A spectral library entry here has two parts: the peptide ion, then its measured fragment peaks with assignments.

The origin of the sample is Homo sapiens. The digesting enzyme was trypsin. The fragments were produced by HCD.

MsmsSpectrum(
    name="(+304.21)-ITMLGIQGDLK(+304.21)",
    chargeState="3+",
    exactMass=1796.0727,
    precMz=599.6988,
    ms2={143.117: (15.0, "int LG-CO"), 158.092: (1.2, "int QG-CO"), 168.076: 1.3, 169.060: 2.9, 171.112: (5.4, "int LG"), 186.087: (3.9, "int QG"), 201.122: 2.0, 230.171: 4.5, 232.178: 1.3, 233.180: 2.3, 242.149: (2.7, "int IQ"), 282.706: (1.2, "y2++"), 283.103: 4.7, 284.087: 4.7, 299.170: (1.5, "int GIQ"), 301.114: (5.6, "int QGD"), 305.215: (7.4, "cleaved tag"), 316.692: 2.7, 382.240: 1.8, 388.288: 4.2, 390.304: (5.8, "a1"), 396.187: 1.1, 410.750: 1.5, 418.299: (20.3, "b1"), 423.754: (8.2, "y5-H2O++"), 450.318: 2.1, 451.320: (49.0, "y1"), 475.320: 1.7, 501.336: (7.2, "b2-H2O"), 519.346: (28.1, "b2"), 563.401: 1.1, 564.404: (24.4, "y2"), 606.360: 1.4, 622.392: (6.6, "a3"), 632.376: (7.6, "b3-H2O"), 649.384: 1.6, 650.386: (56.4, "b3"), 679.430: (10.8, "y3"), 718.440: (2.1, "y4-H2O"), 735.476: (5.0, "a4"), 736.451: (35.1, "y4"), 763.469: (26.2, "b4"), 776.492: 1.1, 792.496: (1.4, "a5"), 802.476: (1.3, "b5-H2O"), 819.490: 3.4, 820.491: (100.0, "b5"), 829.471: 1.0, 846.497: (2.3, "y5-H2O"), 847.484: (10.4, "y5-NH3"), 864.510: (7.4, "y5"), 905.581: (4.7, "a6"), 933.575: (11.0, "b6")}
)
How sure: firm, 99%

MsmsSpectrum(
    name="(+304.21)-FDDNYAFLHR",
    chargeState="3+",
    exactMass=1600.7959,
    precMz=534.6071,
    ms2={110.071: (20.1, "immonium H"), 112.087: (1.5, "immonium R-NH3"), 116.071: 1.3, 119.049: 4.8, 120.081: (26.7, "immonium F"), 136.070: 1.9, 136.075: (100.0, "immonium Y"), 155.093: 2.6, 156.077: 2.0, 156.592: (2.4, "y2++"), 158.092: (3.2, "y1-NH3"), 175.119: (28.5, "y1"), 180.088: 1.2, 185.056: 1.3, 191.118: (2.8, "int AF-CO"), 207.113: 1.9, 212.648: 1.5, 213.135: (1.4, "y3++"), 219.113: (1.6, "int AF"), 223.155: (1.3, "int LH-CO"), 230.077: (1.6, "int DN"), 231.061: (2.7, "int DD"), 233.092: 1.7, 233.165: 1.6, 250.119: 1.4, 251.150: (3.3, "int LH"), 252.145: 6.0, 277.141: 2.3, 278.127: 1.8, 286.669: (2.3, "y4++"), 294.167: (1.7, "y2-H2O"), 295.151: (11.1, "y2-NH3"), 305.215: (5.2, "cleaved tag"), 312.178: (14.0, "y2"), 330.109: 2.0, 348.119: 1.4, 398.219: (2.8, "int FLH"), 408.235: (3.6, "y3-NH3"), 424.289: (3.2, "a1"), 425.262: (17.1, "y3"), 427.124: 1.5, 452.284: (17.2, "b1"), 555.303: (3.5, "y4-NH3"), 567.311: (20.5, "b2"), 572.329: (37.8, "y4"), 584.337: 1.6, 626.339: (2.8, "y5-NH3"), 643.366: (33.3, "y5"), 653.351: 3.0, 681.341: 1.4, 682.338: (35.5, "b3"), 751.359: 2.0, 768.386: (7.1, "a4"), 778.371: (2.1, "b4-H2O"), 779.356: (3.0, "b4-NH3"), 795.378: 1.2, 796.381: (43.0, "b4"), 806.430: (5.8, "y6"), 816.413: 2.0, 931.448: (2.8, "a5"), 959.444: (3.4, "b5"), 985.460: 1.5, 1013.455: (1.6, "b6-NH3"), 1030.483: (1.6, "b6")}
)
How sure: firm, 99%

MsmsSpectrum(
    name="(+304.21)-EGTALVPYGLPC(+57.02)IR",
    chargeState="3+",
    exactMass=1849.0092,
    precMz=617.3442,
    ms2={110.071: 19.0, 120.081: 51.4, 136.075: (20.7, "immonium Y"), 159.091: 10.0, 166.061: 7.4, 175.119: (21.2, "y1"), 183.149: 12.0, 207.124: 6.2, 213.087: 19.8, 217.082: 5.4, 230.171: 5.7, 233.128: 29.4, 235.119: 12.4, 258.091: 11.0, 261.123: 8.7, 288.203: (8.1, "y2"), 305.215: (11.0, "cleaved tag"), 318.144: (23.3, "int PYG"), 323.226: 9.0, 390.305: 5.7, 403.235: 5.7, 418.299: 22.0, 434.258: (9.3, "b1"), 451.321: 14.7, 489.336: 5.4, 491.279: (7.5, "b2"), 510.294: 15.6, 522.359: 7.5, 523.321: 5.7, 528.258: (18.5, "y4-NH3"), 531.383: 36.1, 532.343: 8.9, 545.285: (30.9, "y4"), 549.338: 9.5, 574.316: (13.8, "b3-H2O"), 592.326: (28.4, "b3"), 604.363: 5.8, 626.849: 6.0, 627.350: 29.3, 635.370: (10.9, "a4"), 645.353: (6.5, "b4-H2O"), 650.458: 5.1, 654.361: 15.6, 663.364: (100.0, "b4"), 677.452: 5.2, 678.451: 33.7, 697.361: 8.9, 715.391: (34.6, "y6"), 717.381: 5.6, 718.422: 5.2, 748.452: (10.1, "a5"), 753.432: 12.3, 776.447: (58.0, "b5"), 791.462: 10.0, 824.466: 13.4, 848.430: 6.2, 875.518: (11.9, "b6"), 878.454: (23.4, "y7"), 879.456: (25.5, "y7 isotope"), 931.468: 9.8, 975.505: (55.9, "y8"), 976.508: 83.0, 1019.577: 17.0, 1253.692: 10.1}
)
How sure: firm, 99%